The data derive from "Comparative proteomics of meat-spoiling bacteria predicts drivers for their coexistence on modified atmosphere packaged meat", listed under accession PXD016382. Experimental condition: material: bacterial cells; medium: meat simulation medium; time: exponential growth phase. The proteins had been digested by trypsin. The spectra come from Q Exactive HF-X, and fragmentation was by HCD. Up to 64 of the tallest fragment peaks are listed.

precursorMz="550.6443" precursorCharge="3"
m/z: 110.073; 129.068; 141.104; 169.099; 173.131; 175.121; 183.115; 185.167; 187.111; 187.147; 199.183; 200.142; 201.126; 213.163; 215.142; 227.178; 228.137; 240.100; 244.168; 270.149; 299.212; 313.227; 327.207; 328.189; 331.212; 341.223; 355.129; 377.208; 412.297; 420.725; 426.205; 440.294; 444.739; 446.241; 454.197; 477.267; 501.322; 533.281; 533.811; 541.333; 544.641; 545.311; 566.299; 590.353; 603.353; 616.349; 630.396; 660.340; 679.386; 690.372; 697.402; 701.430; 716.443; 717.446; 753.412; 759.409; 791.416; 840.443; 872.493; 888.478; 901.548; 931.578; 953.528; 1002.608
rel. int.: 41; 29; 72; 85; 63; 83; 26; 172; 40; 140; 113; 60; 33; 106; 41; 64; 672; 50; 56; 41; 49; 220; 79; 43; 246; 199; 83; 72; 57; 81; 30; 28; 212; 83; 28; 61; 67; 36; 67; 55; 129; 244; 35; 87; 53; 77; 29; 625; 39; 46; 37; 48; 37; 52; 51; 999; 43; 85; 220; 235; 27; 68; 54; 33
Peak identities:
m/z 110.07: imm. H
m/z 175.12: y1
m/z 240.10: b2-NH3
m/z 355.13: b3-NH3
m/z 377.21: y7++
m/z 420.73: y8++
m/z 454.20: b4-NH3
m/z 477.27: y9++
m/z 501.32: y5
m/z 533.81: y10++
m/z 544.64: parent-H2O+++
m/z 566.30: b5-H2O
m/z 590.35: y11++
m/z 616.35: y6
m/z 679.39: b6-H2O
m/z 697.40: y13++
m/z 753.41: y7
m/z 840.44: y8
m/z 953.53: y9
Sequence: QQDVLLLSHDGVGLR, confident
Elemental formula: C71H120N22O23; Explained intensity: 17%; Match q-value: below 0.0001; From protein: DNA topoisomerase 4 subunit A (parC, A0ABP2B3T0); Stretches of unproven order: D3-V4, G11-L14